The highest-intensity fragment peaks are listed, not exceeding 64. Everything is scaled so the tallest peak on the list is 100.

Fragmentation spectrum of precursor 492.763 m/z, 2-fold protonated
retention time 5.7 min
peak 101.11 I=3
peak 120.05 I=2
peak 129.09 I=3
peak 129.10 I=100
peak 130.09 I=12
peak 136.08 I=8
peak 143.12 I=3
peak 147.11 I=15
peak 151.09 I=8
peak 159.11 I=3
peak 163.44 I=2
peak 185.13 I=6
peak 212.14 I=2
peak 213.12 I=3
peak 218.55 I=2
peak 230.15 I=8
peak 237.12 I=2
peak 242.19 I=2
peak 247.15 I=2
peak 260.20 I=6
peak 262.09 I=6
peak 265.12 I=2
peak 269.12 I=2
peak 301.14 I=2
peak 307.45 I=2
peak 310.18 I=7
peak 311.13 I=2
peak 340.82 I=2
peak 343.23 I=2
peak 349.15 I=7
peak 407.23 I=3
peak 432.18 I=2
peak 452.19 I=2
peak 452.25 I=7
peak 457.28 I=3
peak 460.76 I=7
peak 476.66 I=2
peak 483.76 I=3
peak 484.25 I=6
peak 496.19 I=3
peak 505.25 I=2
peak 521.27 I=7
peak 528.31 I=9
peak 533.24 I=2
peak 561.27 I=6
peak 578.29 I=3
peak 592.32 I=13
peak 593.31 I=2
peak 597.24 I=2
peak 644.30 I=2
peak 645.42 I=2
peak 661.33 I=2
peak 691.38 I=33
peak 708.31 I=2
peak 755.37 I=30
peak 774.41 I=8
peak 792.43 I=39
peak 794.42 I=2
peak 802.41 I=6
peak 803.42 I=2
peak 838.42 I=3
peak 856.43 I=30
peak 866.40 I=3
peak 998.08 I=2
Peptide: KTYANM(ox)IK, 99%
Mods: oxidation on M6; Chemical formula: C43H73N11O13S; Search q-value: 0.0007; Precursor neutral mass: 983.511 Da; Residues the ladder does not order: none
Annotation:
peak 101.11 I=3 a_1
peak 120.05 I=2 unassigned
peak 129.09 I=3 unassigned
peak 129.10 I=100 y_1-H2O
peak 130.09 I=12 y_1-NH3
peak 136.08 I=8 imm(Y)
peak 143.12 I=3 unassigned
peak 147.11 I=15 y_1
peak 151.09 I=8 unassigned
peak 159.11 I=3 unassigned
peak 163.44 I=2 unassigned
peak 185.13 I=6 unassigned
peak 212.14 I=2 b_2-H2O
peak 213.12 I=3 b_2-NH3
peak 218.55 I=2 unassigned
peak 230.15 I=8 b_2
peak 237.12 I=2 unassigned
peak 242.19 I=2 y_2-H2O
peak 247.15 I=2 unassigned
peak 260.20 I=6 y_2
peak 262.09 I=6 unassigned
peak 265.12 I=2 unassigned
peak 269.12 I=2 unassigned
peak 301.14 I=2 unassigned
peak 307.45 I=2 unassigned
peak 310.18 I=7 unassigned
peak 311.13 I=2 unassigned
peak 340.82 I=2 unassigned
peak 343.23 I=2 y_3-CH4SO
peak 349.15 I=7 YAN internal
peak 407.23 I=3 y_3
peak 432.18 I=2 unassigned
peak 452.19 I=2 unassigned
peak 452.25 I=7 unassigned
peak 457.28 I=3 y_4-CH4SO
peak 460.76 I=7 prec-CH4SO^2+
peak 476.66 I=2 unassigned
peak 483.76 I=3 prec-H2O^2+
peak 484.25 I=6 prec-NH3^2+
peak 496.19 I=3 YANM(ox) internal
peak 505.25 I=2 unassigned
peak 521.27 I=7 y_4
peak 528.31 I=9 y_5-CH4SO
peak 533.24 I=2 unassigned
peak 561.27 I=6 b_5-NH3
peak 578.29 I=3 b_5
peak 592.32 I=13 y_5
peak 593.31 I=2 unassigned
peak 597.24 I=2 unassigned
peak 644.30 I=2 unassigned
peak 645.42 I=2 unassigned
peak 661.33 I=2 b_6-CH4SO
peak 691.38 I=33 y_6-CH4SO
peak 708.31 I=2 b_6-NH3
peak 755.37 I=30 y_6
peak 774.41 I=8 b_7-CH4SO
peak 792.43 I=39 y_7-CH4SO
peak 794.42 I=2 unassigned
peak 802.41 I=6 unassigned
peak 803.42 I=2 unassigned
peak 838.42 I=3 b_7
peak 856.43 I=30 y_7
peak 866.40 I=3 unassigned
peak 998.08 I=2 unassigned

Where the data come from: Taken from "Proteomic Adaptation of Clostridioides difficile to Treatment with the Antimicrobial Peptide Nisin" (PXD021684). Source organism: Clostridioides difficile 630. enzyme=trypsin. Fragmentation: HCD.